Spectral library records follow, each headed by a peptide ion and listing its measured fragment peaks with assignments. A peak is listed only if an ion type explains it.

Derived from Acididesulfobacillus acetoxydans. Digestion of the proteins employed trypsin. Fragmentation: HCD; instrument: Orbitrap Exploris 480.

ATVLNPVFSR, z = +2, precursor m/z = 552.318
120.081[25] "imm. F"
145.098[7] "a2"
155.083[8] "b2-H2O"
173.093[14] "b2"
175.120[8] "y1"
254.151[49] "b3-H2O"
272.162[12] "b3"
360.197[6] "y6^2"
508.291[6] "y4"
605.344[100] "y5"
702.366[7] "y6-NH3"
719.388[77] "y6"
832.470[64] "y7"
931.541[19] "y8"
How sure: firm, 99%